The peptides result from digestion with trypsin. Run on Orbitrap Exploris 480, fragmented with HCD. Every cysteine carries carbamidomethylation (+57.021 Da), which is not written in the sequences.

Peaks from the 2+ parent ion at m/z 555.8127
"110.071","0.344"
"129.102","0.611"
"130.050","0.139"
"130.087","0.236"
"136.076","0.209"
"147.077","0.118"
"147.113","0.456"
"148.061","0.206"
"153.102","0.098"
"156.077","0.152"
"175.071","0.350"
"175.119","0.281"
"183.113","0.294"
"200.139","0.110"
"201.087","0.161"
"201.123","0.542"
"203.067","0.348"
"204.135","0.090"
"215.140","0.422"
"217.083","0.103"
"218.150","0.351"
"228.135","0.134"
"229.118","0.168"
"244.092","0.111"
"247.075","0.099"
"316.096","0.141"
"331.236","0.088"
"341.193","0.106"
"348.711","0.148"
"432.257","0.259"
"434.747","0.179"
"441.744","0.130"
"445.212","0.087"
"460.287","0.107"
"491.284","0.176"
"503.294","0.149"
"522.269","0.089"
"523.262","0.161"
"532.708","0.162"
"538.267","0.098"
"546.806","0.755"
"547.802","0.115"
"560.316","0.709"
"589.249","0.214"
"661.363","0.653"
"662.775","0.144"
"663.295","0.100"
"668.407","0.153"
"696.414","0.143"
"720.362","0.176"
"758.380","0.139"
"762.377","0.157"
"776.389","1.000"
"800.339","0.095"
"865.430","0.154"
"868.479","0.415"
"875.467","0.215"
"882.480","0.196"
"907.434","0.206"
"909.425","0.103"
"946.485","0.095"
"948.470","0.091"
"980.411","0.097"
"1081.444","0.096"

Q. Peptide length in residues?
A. It contains 10 residues.

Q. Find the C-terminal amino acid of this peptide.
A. K (lysine).

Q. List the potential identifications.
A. ELAEHTVIAK
How sure: confident

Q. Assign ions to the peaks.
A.
- 147.11: y1+
- 218.15: y2+
- 331.24: y3+
- 668.41: y6+
- 868.48: y8+
- 434.75: y8++
- 491.28: y9++
- 129.10: y1-H2O+
- 130.09: y1-NH3+
- 200.14: y2-H2O+
- 201.12: y2-NH3+
- 762.38: b7-H2O+
- 875.47: b8-H2O+
- 215.14: a2+
- 546.81: precursor-H2O++
- 110.07: imm(H)

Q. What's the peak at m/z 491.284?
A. The peak at m/z 491.284 is the ion y9++, which here means the last 9 residues (LAEHTVIAK), charge 2+.

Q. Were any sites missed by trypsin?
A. No missed sites.